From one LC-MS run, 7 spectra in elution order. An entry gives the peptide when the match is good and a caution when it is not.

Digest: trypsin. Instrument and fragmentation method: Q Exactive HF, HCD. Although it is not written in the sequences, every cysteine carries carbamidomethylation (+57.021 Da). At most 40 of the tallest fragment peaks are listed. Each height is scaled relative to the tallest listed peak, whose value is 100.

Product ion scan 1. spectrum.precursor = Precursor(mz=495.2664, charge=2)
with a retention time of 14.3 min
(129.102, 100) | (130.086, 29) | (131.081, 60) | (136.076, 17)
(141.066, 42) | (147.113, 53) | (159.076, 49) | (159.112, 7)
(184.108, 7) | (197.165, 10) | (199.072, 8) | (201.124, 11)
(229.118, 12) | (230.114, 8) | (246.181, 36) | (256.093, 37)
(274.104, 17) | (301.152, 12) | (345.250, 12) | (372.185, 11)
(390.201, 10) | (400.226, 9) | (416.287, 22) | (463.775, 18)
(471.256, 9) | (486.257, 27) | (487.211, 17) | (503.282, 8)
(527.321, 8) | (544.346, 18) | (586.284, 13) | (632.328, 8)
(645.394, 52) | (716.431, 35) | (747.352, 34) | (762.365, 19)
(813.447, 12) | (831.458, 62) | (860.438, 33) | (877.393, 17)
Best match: KLDELNEK with an M+1 precursor
Certainty: highly likely, 90%
Other candidates: none found
Modified residues: none
Bonds covered: 6 of 7
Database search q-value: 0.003
Ions assigned:
y1 147.113
y3 390.201
y4 503.282
y5 632.328
y6 747.352
y7 860.438
b4 486.257
y1-H2O 129.102
y1-NH3 130.086
y3-H2O 372.185

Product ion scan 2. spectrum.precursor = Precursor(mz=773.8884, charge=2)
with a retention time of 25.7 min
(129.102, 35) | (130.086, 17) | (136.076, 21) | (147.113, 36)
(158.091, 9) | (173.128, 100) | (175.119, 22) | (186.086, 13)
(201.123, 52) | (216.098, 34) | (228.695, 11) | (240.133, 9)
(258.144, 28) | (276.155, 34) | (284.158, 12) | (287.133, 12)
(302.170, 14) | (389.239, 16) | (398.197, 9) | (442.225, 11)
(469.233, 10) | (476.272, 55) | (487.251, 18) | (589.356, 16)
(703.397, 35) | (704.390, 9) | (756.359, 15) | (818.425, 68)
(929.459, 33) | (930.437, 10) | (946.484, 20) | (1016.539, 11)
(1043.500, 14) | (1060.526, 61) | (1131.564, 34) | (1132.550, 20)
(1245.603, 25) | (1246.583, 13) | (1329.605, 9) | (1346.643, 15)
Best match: SLTNANQN(deam)NISIEK
Certainty: about even, 60%
Other candidates: SLTNANQNN(deam)ISIEK (about even, 40%)
Ions assigned under the best match:
y1 147.113
y2 276.155
y3 389.239
y4 476.272
y5 589.356
y6 703.397
y7 818.425
y8 946.484
y9 1060.526
y10 1131.564
y11 1245.603
y12 1346.643
b2 201.123
b3 302.170
b5 487.251
y1-H2O 129.102
y1-NH3 130.086
y2-H2O 258.144
y8-NH3 929.459
y9-NH3 1043.500
b3-H2O 284.158
a2 173.128
internal NA-CO 158.091
internal NA 186.086
internal TN 216.098
internal TNA 287.133

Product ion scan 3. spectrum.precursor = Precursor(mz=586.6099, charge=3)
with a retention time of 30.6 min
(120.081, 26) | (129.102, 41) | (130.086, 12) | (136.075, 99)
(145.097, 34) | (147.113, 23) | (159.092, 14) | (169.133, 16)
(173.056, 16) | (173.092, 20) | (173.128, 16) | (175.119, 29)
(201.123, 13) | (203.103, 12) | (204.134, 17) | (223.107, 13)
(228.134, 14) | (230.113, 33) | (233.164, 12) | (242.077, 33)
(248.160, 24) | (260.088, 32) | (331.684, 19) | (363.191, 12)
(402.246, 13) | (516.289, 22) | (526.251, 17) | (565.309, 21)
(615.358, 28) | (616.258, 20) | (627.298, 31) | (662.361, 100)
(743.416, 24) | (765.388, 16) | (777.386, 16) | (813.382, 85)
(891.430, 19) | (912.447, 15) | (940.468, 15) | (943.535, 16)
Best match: TASGGIESYNDPYQVR with an M+1 precursor
Certainty: highly likely, 90%
Other candidates: none found
Modified residues: none
Bonds covered: 7 of 15
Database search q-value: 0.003
Ions assigned:
y1 175.119
y3 402.246
y4 565.309
y5 662.361
y5++ 331.684
y6 777.386
y7 891.430
b2 173.092
a2 145.097
internal GGI 228.134
Imm-Y 136.075

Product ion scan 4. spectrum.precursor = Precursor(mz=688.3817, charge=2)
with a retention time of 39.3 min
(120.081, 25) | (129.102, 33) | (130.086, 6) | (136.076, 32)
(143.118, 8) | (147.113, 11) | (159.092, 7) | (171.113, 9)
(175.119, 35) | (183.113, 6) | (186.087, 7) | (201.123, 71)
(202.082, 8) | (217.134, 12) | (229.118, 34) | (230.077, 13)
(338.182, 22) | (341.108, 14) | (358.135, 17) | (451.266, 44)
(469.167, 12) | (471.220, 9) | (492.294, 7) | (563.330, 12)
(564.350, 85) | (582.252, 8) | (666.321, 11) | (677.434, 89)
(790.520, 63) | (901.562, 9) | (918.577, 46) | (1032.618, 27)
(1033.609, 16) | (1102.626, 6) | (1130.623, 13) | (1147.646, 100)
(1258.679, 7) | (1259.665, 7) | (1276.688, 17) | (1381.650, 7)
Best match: VENN(deam)QLIILYR
Certainty: about even, 60%
Other candidates: VEN(deam)NQLIILYR (about even, 40%)
Ions assigned under the best match:
y1 175.119
y2 338.182
y3 451.266
y4 564.350
y5 677.434
y6 790.520
y7 918.577
y8 1033.609
y9 1147.646
y10 1276.688
b2 229.118
y9-NH3 1130.623
y10-H2O 1258.679
y10-NH3 1259.665
a2 201.123
internal NN(deam)-CO 202.082
internal NN(deam) 230.077
internal NN(deam)Q 358.135
internal NN(deam)QL 471.220
Imm-Y 136.076

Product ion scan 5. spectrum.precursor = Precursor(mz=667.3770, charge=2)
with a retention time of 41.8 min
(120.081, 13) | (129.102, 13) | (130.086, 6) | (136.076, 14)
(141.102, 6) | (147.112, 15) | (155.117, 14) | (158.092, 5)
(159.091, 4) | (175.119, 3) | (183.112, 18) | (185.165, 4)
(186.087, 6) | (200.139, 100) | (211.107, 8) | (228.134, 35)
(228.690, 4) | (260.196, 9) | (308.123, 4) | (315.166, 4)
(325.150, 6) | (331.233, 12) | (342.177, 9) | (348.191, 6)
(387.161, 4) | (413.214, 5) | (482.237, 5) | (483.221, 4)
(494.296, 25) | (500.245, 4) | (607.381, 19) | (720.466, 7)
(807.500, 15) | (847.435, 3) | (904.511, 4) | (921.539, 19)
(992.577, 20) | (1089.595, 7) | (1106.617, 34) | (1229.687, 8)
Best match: NLNANSIIYALK
Certainty: almost certain, 99%
Other candidates: none found
Modified residues: none
Bonds covered: 10 of 11
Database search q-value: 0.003
Specificity: one end was not made by the enzyme
Ions assigned:
y1 147.112
y2 260.196
y3 331.233
y4 494.296
y5 607.381
y6 720.466
y7 807.500
y8 921.539
y9 992.577
y10 1106.617
b2 228.134
b3 342.177
b4 413.214
y1-H2O 129.102
y1-NH3 130.086
y8-NH3 904.511
y10-NH3 1089.595
b2-NH3 211.107
b3-NH3 325.150
a2 200.139
internal NA-CO 158.092
internal NA 186.087
internal NSI 315.166
internal IYA 348.191
internal NANS 387.161
Imm-Y 136.076

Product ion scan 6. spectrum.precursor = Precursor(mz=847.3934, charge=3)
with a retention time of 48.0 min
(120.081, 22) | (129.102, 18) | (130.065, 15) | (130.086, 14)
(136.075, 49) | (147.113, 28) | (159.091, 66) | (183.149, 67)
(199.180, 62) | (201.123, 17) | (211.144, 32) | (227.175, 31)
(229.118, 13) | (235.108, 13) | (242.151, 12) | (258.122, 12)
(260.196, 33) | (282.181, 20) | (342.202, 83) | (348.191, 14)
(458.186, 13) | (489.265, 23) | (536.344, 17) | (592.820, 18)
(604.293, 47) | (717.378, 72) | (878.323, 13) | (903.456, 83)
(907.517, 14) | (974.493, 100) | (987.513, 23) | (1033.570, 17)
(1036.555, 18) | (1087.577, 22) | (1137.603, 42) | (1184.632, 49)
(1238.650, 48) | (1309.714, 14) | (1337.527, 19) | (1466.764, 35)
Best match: YDDGTWGTISDGSPIAWLDNDLK with an M+1 precursor
Certainty: highly likely, 90%
Other candidates: none found
Modified residues: none
Bonds covered: 9 of 22
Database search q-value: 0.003
Ions assigned:
y1 147.113
y2 260.196
y4 489.265
y5 604.293
y6 717.378
y7 903.456
y8 974.493
y9 1087.577
y10 1184.632
y10++ 592.820
y1-H2O 129.102
y1-NH3 130.086
b8-H2O 878.323
b13-H2O 1337.527
internal PI-CO 183.149
internal IS 201.123
internal PI 211.144
internal LD 229.118
internal AW 258.122
internal PIA 282.181
internal LDND 458.186
Imm-Y 136.075
Imm-W 159.091

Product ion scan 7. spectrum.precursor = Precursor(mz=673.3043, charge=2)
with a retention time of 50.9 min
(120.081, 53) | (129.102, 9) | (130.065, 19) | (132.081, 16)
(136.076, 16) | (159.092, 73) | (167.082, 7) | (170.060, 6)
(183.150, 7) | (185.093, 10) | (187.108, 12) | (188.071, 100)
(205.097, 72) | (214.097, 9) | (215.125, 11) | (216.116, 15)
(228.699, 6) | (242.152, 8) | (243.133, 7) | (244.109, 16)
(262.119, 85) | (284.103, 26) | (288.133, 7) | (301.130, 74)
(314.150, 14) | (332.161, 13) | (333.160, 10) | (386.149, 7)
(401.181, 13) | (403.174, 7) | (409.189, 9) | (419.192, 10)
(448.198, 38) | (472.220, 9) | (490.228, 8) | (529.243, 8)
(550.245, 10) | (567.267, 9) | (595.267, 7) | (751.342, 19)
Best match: WNFFPSFSAGW
Certainty: almost certain, 99%
Other candidates: none found
Modified residues: none
Bonds covered: 6 of 10
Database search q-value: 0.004
Specificity: one end was not made by the enzyme
Ions assigned:
y1 205.097
y2 262.119
y3 333.160
y7 751.342
b2 301.130
b3 448.198
b4 595.267
y2-H2O 244.109
b2-NH3 284.103
internal PS-H2O 167.082
internal PS 185.093
internal FPS-H2O 314.150
internal FPS 332.161
internal NFF 409.189
internal PSFS 419.192
internal PSFSA 490.228
Imm-F 120.081
Imm-W 159.092